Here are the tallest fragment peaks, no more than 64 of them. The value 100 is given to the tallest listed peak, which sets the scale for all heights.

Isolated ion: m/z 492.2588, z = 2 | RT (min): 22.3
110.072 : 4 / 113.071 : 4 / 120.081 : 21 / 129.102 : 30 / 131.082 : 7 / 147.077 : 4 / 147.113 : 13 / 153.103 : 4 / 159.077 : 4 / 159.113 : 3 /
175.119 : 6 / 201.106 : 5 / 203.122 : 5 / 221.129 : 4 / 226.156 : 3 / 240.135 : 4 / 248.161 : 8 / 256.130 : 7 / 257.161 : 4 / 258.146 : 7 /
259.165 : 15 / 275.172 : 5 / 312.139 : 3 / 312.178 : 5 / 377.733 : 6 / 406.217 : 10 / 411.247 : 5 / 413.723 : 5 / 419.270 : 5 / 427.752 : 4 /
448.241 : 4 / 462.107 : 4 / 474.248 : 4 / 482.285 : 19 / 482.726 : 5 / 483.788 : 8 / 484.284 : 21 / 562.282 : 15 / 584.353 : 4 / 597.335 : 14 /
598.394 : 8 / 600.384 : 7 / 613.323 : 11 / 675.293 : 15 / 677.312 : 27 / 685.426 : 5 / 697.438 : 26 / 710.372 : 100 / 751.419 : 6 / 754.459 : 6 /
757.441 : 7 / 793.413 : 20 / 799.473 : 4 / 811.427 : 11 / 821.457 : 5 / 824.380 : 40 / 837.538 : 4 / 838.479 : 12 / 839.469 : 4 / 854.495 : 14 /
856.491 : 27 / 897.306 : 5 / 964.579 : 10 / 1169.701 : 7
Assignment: ATTPMAVHR, 0.99
Modified residues: none; Calculated monoisotopic mass: 982.5018 Da; Bonds covered: 7 of 8; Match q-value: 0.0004
Peak assignments:
710.372  y6
793.413  y7-H2O
482.285  y4
811.427  y7
613.323  y5
406.217  y7++
256.130  b3-H2O
175.119  y1
312.178  y2
411.247  y3
110.072  H immonium
Likely interfering peptide: KGNSPLLQK [z=2] - y1 147.113, y2 275.172, b6 597.335, y5 598.394, y6 685.426, y7 799.473, b8 838.479, y8 856.491

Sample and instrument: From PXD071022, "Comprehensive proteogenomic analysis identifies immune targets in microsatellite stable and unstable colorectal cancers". Sample species: Homo sapiens. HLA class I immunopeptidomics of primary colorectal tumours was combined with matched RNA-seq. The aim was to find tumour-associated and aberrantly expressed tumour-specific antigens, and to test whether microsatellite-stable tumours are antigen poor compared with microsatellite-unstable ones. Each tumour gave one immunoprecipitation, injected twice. Experimental condition: material: primary tumor tissue (colon); clinical group: colorectal adenocarcinoma; extract: HLA class I peptides (W6/32 immunoprecipitation). Protease digestion: not performed. What were the spectra measured on? Orbitrap Ascend.